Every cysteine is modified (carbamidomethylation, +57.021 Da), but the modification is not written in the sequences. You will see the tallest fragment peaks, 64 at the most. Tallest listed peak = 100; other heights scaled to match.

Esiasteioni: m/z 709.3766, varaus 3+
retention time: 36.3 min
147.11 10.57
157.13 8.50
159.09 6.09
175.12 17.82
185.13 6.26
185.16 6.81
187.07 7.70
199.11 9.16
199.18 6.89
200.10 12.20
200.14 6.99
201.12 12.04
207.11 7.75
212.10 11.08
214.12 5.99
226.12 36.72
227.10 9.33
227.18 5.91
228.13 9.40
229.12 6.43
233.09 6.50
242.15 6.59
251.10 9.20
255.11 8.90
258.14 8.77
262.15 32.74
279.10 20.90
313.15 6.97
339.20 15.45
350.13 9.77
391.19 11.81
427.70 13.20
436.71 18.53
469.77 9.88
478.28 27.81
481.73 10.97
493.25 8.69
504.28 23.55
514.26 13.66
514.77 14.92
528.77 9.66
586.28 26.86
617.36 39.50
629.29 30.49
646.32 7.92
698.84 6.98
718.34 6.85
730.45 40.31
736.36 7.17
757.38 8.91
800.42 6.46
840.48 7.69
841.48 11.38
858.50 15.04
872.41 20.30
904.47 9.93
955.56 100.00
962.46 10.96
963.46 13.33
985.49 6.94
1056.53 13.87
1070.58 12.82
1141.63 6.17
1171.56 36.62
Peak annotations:
157.13 LA-CO internal
175.12 y1
185.13 LA internal
187.07 AD internal
199.18 LL-CO internal
201.12 DL-CO internal
226.12 PQ internal
227.18 LL internal
229.12 DL internal
242.15 QL internal
255.11 b2-NH3
262.15 y2
339.20 PQL internal
391.19 y3
427.70 b7-H2O++
436.71 b7++
469.77 y8-NH3++
478.28 y8++
493.25 b8++
504.28 y4
514.26 b4
528.77 b9++
586.28 b10++
617.36 y5
629.29 b5
698.84 b12++
730.45 y6
757.38 b6
841.48 y7-NH3
858.50 y7
872.41 b7
955.56 y8
985.49 b8
1056.53 b9
1070.58 y9
1141.63 y10
1171.56 b10
Candidate sequences:
1. DRIEDKDLADPQLLLESR | firm
PTMs: none | Molecular formula: C90H152N26O33 | Monoisotopic mass: 2125.1015 Da | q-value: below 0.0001 | Taxon: Aliivibrio salmonicida | Observed mass: 2125.108 Da | Order not shown by the fragments: D1-E4

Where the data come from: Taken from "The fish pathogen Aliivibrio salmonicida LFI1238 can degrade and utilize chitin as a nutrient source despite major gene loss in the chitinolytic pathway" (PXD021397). Derived from Aliivibrio salmonicida LFI1238. Conditions of this sample: strain: LFI1238; medium: minimal medium with 1% beta-chitin as sole carbon source; time: mid-exponential phase. Protease: trypsin. MS2 spectra: HCD, acquired on Q Exactive.